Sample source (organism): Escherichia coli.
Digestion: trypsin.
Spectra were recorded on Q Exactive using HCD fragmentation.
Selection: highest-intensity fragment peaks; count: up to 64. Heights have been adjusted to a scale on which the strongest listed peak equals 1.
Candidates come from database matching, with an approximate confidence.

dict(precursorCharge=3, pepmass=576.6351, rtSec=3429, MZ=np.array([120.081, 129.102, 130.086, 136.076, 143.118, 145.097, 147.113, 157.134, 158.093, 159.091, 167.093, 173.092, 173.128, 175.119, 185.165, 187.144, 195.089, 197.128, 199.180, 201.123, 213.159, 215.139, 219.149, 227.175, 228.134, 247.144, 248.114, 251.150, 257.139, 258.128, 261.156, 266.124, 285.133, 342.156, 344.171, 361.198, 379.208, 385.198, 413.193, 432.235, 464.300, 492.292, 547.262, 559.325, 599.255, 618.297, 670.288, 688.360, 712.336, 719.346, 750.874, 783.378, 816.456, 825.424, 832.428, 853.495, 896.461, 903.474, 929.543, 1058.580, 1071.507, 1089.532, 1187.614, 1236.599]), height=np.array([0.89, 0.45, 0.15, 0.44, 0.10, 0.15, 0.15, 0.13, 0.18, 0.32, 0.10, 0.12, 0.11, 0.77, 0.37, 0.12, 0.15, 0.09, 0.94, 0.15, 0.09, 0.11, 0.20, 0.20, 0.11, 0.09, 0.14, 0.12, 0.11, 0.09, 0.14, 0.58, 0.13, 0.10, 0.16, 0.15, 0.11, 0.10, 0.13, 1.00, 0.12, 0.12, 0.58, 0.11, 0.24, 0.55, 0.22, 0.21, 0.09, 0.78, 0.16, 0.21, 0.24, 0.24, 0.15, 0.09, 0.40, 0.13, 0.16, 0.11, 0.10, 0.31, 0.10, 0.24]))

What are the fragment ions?
m/z 175.119: y(1)
m/z 361.198: y(2)
m/z 432.235: y(3)
m/z 547.262: y(4)
m/z 618.297: y(5)
m/z 719.346: y(6)
m/z 832.428: y(7)
m/z 903.474: y(8)
m/z 1089.532: y(10)
m/z 1236.599: y(11)
m/z 227.175: b(2)
m/z 492.292: b(5)
m/z 825.424: b(8)
m/z 896.461: b(9)
m/z 158.093: y(1)-NH3
m/z 344.171: y(2)-NH3
m/z 199.180: a(2)
m/z 464.300: a(5)
m/z 145.097: int(TA-CO)
m/z 167.093: int(GH-CO)
m/z 173.092: int(TA)
m/z 187.144: int(LT-CO)
m/z 195.089: int(GH)
m/z 197.128: int(LT-H2O)
m/z 215.139: int(LT)
m/z 257.139: int(HF-CO)
m/z 266.124: int(AGH)
m/z 285.133: int(HF)
m/z 342.156: int(GHF)
m/z 379.208: int(IAGH)
m/z 413.193: int(AGHF)
m/z 120.081: immonium F
m/z 159.091: immonium W

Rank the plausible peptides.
{"LIAGHFGEALTADAWR": "99%"}
Probable co-eluting peptide: IVQAMEEIKEELAAR (3+, m/z 577.31): b(2) 213.159, y(6) 688.360, y(7) 816.456, y(8) 929.543, y(9) 1058.580